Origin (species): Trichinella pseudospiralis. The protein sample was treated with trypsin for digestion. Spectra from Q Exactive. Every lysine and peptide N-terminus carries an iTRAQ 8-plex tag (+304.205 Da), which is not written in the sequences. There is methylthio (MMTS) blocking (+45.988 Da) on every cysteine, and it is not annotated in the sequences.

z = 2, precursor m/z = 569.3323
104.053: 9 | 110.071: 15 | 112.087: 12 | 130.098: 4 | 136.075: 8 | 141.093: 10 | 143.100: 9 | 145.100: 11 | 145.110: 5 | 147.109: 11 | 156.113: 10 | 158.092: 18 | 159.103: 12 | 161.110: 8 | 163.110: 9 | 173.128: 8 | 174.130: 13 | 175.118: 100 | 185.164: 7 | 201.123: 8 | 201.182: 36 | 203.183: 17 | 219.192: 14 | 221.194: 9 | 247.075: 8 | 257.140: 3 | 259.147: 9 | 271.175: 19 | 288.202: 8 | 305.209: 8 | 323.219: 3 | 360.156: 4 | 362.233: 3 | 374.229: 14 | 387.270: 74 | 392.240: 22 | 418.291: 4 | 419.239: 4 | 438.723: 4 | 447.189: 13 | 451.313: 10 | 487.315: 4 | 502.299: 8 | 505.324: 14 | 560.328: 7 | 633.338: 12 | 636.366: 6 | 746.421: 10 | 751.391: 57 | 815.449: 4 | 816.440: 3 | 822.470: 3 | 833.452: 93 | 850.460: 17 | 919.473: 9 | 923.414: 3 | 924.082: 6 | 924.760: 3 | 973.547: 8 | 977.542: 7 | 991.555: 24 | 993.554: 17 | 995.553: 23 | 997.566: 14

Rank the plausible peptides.
SLMDVLR
Confidence: confident

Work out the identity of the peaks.
104.05 [imm M], 112.09 [imm R-17], 158.09 [y(1)-17], 175.12 [y(1)], 247.08 [int. MD], 271.18 [y(2)-17], 288.20 [y(2)], 305.21 [tag ion], 360.16 [int. LMD], 387.27 [y(3)], 392.24 [b(1)], 487.32 [b(2)-18], 502.30 [y(4)], 505.32 [b(2)], 560.33 [parent-18^2], 633.34 [y(5)], 636.37 [b(3)], 746.42 [y(6)], 751.39 [b(4)], 822.47 [a(5)], 850.46 [b(5)]

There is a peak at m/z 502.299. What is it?
m/z 502.299 represents y(4), namely the last 4 residues (DVLR), charge 1+.

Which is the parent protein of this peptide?
Transforming growth factor-beta-induced protein ig-h3 (TGFBI, A0A0V1DUZ8), residues 569 to 575 (not unique: other genes encoding it, 1).